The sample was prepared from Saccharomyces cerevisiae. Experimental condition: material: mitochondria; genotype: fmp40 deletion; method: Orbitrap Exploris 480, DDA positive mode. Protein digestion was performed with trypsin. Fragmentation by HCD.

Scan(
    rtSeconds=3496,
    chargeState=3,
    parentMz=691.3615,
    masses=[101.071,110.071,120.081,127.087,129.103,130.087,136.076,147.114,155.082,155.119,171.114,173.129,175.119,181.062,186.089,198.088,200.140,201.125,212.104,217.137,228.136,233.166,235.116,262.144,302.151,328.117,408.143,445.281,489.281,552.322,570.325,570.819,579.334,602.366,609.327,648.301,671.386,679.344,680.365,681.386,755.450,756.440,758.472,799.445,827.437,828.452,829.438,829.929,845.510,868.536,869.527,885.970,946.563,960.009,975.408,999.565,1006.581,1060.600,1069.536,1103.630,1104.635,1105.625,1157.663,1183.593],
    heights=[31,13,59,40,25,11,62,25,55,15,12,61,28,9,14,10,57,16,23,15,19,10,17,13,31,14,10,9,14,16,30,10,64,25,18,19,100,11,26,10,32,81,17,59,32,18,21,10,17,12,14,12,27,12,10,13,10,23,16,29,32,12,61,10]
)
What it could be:
- GPFIDYEFPHLPNELKR (90%)
Monoisotopic mass: 2071.0527 Da
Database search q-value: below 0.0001
Taxon: Saccharomyces cerevisiae
Neutral mass: 2071.063 Da
Residues the ladder does not order: G1-P2, I4-F8, P12-K16
Fragment ions:
756.440	y6
136.076	immonium Y
120.081	immonium F
200.140	y3-NH3(2+)
155.082	b2
127.087	a2
1104.635	y9 13C
302.151	b3
1103.630	y9
175.119	y1
552.322	y9(2+)
869.527	y7
110.071	immonium H
885.970	y14(2+)
1006.581	y8
408.143	internal DYE
Likely also present: SLNNQFASFIDK/2 at m/z 692.35, with y1 147.114, b2 201.125, y5 609.327, y6 680.365, y7 827.437, y9 1069.536